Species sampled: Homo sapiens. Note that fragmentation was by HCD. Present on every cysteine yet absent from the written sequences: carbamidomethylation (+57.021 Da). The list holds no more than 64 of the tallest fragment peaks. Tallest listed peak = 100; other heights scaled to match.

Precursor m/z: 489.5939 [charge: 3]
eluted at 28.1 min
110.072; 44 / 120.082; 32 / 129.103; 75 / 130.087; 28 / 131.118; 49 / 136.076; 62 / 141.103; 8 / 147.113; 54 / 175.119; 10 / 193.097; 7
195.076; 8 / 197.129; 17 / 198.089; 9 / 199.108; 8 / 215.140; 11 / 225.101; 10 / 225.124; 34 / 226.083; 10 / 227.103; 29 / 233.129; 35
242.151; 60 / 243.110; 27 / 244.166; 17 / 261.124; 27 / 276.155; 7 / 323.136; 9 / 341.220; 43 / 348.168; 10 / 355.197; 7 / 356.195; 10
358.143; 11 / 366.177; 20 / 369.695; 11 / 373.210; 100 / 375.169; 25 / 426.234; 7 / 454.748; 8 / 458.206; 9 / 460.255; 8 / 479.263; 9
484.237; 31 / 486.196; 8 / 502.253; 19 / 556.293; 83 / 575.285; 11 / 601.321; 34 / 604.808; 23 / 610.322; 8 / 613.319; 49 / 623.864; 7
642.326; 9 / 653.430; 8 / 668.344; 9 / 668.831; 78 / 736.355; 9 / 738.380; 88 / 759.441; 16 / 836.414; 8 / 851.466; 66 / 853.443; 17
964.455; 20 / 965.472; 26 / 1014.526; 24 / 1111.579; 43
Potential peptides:
1. IQNPYLHVEPEK 0.99
Calculated monoisotopic mass: 1465.7565 Da
Bonds covered: 10 of 11
Protein match: Apoptosis-stimulating of p53 protein 2 (TP53BP2, Q13625)
Protein positions: 787-798
Measured neutral mass: 1465.760 Da
Labelled peaks:
m/z 147.113: y1
m/z 276.155: y2
m/z 373.210: y3
m/z 502.253: y4
m/z 601.321: y5
m/z 738.380: y6
m/z 369.695: y6^2+
m/z 851.466: y7
m/z 426.234: y7^2+
m/z 1014.526: y8
m/z 1111.579: y9
m/z 556.293: y9^2+
m/z 613.319: y10^2+
m/z 242.151: b2
m/z 356.195: b3
m/z 129.103: y1-H2O
m/z 130.087: y1-NH3
m/z 355.197: y3-H2O
m/z 484.237: y4-H2O
m/z 604.808: y10-NH3^2+
m/z 668.344: y11-H2O^2+
m/z 668.831: y11-NH3^2+
m/z 225.124: b2-NH3
m/z 199.108: int. EP-CO
m/z 227.103: int. EP
m/z 233.129: int. PY-CO
m/z 243.110: int. QN
m/z 261.124: int. PY
m/z 348.168: int. HVE-H2O
m/z 366.177: int. HVE
m/z 375.169: int. NPY
m/z 479.263: int. LHVE
m/z 110.072: immonium H
m/z 136.076: immonium Y